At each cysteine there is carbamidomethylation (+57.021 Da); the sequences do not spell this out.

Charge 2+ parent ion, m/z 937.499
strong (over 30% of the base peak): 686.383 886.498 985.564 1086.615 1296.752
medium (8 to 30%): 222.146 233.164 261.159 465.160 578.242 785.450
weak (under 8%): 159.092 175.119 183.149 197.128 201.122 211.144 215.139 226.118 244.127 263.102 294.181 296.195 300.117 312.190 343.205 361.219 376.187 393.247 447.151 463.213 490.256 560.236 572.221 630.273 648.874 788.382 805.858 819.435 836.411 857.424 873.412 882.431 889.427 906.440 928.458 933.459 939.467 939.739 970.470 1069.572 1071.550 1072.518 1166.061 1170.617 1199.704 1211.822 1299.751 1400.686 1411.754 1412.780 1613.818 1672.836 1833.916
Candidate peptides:
1) LFDSDPITVTVPVEVSR - firm
Modified residues: none
Backbone bonds with an ion: 13 of 16
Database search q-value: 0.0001
Source protein: Clusterin (CLU, P10909)
Residues: 409-425
Order not fixed by the main ion series: L1-F2, P12-V13, V15-S16
Peaks accounted for: {"175.119": "y1", "361.219": "y3", "490.256": "y4", "686.383": "y6", "785.450": "y7", "886.498": "y8", "985.564": "y9", "1086.615": "y10", "1199.704": "y11", "1296.752": "y12", "648.874": "y12^2", "1613.818": "y15", "261.159": "b2", "376.187": "b3", "463.213": "b4", "578.242": "b5", "788.382": "b7", "889.427": "b8", "343.205": "y3-H2O", "560.236": "b5-H2O", "233.164": "a2", "183.149": "int. PI-CO", "197.128": "int. VP", "201.122": "int. TV", "211.144": "int. PI", "215.139": "int. IT", "263.102": "int. FD", "294.181": "int. PIT-H2O", "296.195": "int. VPV", "300.117": "int. SDP", "312.190": "int. PIT", "465.160": "int. FDSD"}

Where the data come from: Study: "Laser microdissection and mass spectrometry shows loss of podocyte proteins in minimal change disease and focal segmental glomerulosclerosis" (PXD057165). The sample was prepared from Homo sapiens. The sample: material: kidney glomeruli (laser-microdissected, FFPE biopsy); clinical group: control (time zero kidney transplant). Proteolysis: trypsin. The instrument was Q Exactive.